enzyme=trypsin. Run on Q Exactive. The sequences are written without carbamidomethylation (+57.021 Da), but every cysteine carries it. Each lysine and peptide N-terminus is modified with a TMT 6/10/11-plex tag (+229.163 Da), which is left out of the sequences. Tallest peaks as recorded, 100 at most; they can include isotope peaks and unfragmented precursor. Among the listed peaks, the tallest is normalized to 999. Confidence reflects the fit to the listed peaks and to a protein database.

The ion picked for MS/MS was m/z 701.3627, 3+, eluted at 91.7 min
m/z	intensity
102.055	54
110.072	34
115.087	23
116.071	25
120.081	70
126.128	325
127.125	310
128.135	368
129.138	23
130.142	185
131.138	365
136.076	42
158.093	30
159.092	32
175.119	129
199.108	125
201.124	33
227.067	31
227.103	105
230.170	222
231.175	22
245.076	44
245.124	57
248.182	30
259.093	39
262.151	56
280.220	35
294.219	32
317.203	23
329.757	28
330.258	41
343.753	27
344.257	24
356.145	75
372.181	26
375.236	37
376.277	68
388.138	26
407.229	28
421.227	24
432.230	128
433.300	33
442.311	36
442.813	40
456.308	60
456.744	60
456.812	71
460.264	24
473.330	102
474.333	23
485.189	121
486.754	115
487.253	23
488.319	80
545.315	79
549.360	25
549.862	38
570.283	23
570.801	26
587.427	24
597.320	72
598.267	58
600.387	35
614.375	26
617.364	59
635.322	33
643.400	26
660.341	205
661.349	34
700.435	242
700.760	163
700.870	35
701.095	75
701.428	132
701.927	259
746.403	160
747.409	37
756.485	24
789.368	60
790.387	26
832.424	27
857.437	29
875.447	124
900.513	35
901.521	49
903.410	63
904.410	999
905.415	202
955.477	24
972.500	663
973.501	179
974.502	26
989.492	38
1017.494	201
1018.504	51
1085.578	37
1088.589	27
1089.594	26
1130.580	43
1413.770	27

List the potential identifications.
SDLDEDIIPEEEIISR - secure

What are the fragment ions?
- 102.06: immonium E
- 126.13: tag reporter
- 127.13: tag reporter
- 128.14: tag reporter
- 129.14: tag reporter
- 130.14: tag reporter
- 131.14: tag reporter
- 158.09: y1-NH3
- 175.12: y1
- 199.11: int. PE-CO
- 201.12: int. IS
- 227.07: int. DE-H2O
- 227.10: int. PE
- 230.17: cleaved tag
- 231.18: cleaved tag M+1
- 245.08: int. DE
- 245.12: y2-NH3
- 259.09: int. EE
- 262.15: y2
- 317.20: b1
- 356.15: int. PEE
- 375.24: y3
- 388.14: int. EEE
- 432.23: b2
- 485.19: int. PEEE
- 486.75: y8++
- 487.25: y8++ M+1
- 488.32: y4
- 545.32: b3
- 617.36: y5
- 660.34: b4
- 661.35: b4 M+1
- 746.40: y6
- 747.41: y6 M+1
- 857.44: y7-H2O
- 875.45: y7
- 904.41: b6
- 905.42: b6 M+1
- 955.48: y8-NH3
- 972.50: y8
- 973.50: y8 M+1
- 974.50: y8 M+2
- 1017.49: b7
- 1018.50: b7 M+1
- 1085.58: y9
- 1130.58: b8